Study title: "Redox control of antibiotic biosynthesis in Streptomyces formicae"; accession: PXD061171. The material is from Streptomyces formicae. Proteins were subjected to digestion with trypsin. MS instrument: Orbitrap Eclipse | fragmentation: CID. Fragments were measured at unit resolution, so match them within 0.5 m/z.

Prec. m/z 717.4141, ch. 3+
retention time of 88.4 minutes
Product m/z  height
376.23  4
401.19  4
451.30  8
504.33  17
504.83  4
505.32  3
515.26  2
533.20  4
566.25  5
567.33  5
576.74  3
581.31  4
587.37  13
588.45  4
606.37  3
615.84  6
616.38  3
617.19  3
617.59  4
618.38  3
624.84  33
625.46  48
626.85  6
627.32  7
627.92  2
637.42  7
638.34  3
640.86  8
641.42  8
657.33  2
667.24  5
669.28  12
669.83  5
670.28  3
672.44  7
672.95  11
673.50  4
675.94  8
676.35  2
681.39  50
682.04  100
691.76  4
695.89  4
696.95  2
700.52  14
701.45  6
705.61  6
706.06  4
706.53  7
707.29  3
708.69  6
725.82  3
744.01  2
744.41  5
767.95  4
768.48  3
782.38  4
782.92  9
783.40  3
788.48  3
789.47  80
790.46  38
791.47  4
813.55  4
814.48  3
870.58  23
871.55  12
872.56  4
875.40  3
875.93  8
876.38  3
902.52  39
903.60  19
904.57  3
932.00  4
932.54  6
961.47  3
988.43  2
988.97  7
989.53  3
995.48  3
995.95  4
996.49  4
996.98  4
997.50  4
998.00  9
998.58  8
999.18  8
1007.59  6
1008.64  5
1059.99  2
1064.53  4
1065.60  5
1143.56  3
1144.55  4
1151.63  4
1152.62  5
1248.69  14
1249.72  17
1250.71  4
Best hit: (+304.21)-AQIGDLPSGHGLLGELIR
Estimated probability: 99%
Precursor error: +1.2 ppm
Intensity explained: 47%
Bonds covered: 10 of 17
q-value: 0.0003
Precursor neutral mass: 2149.220 Da
Ions assigned:
b1+	376.23
b2+ or y9++	504.33
y5+	587.37
y5+ M+1	588.45
y12++	624.84
b10++	640.86
b11++	669.28
y13++	681.39
y6+	700.52
y6+ M+1	701.45
b13++	782.92
b5+	789.47
b5+ M+1	790.46
y7+	813.55
y8+	870.58
y8+ M+1	871.55
b15++	875.93
b6+	902.52
b6+ M+1	903.60
y9+	1007.59
y9+ M+1	1008.64
b9+	1143.56
y11+	1151.63
y12+	1248.69